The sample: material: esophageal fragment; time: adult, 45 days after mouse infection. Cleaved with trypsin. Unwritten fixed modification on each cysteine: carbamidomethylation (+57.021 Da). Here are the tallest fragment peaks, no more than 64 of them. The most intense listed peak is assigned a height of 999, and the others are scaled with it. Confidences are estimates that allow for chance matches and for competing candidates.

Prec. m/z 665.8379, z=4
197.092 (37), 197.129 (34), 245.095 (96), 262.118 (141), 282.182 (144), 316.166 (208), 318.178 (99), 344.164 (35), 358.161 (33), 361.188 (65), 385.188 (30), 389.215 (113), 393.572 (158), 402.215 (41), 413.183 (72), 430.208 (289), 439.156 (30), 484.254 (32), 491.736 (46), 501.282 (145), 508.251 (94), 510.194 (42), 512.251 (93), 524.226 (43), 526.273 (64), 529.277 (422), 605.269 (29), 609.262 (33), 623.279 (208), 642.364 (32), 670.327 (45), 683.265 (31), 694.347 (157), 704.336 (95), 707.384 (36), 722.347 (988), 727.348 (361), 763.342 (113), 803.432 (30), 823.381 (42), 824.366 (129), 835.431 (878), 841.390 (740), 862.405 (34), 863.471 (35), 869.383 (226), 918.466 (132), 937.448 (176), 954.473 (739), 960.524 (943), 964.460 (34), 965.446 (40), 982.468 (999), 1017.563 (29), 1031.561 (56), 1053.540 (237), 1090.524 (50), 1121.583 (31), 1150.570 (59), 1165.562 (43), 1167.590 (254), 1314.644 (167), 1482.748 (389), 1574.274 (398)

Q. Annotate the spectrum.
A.
318.178,y3 +GNK
389.215,y4 +A
526.273,y5 +H
670.327,y7 +GS
727.348,y8 +G
841.390,y9 +N
954.473,y10 +I
1053.540,y11 +V
1167.590,y12 +N
1314.644,y13 +F
1482.748,y15 +PA
508.251,b5
623.279,b6 +D
722.347,b7 +V
835.431,b8 +I
982.468,b9 +M(ox)
491.736,b9++
823.381,y9-H2O
824.366,y9-NH3
937.448,y10-NH3
1150.570,y12-NH3
605.269,b6-H2O
704.336,b7-H2O
918.466,b9-CH4SO
964.460,b9-H2O
694.347,a7
197.129,int. PV
245.095,int. M(ox)P
262.118,int. FN
316.166,int. PAF
344.164,int. M(ox)PV
361.188,int. FNV
430.208,int. PAFN
439.156,int. GHED
529.277,int. PAFNV
642.364,int. PAFNVI

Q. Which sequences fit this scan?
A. LAGHEDVIM(ox)PVPAFNVINGGSHAGNK
Match probability: 0.99
Lower-ranked matches: nothing close

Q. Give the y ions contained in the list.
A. y3, y4, y5, y7, y8, y9, y10, y11, y12, y13 and y15.

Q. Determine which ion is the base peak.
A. The ion b9 gives the peak at m/z 982.468; it corresponds to the first 9 residues (LAGHEDVIM), charge 1+.

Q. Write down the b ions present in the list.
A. b5, b6, b7, b8 and b9.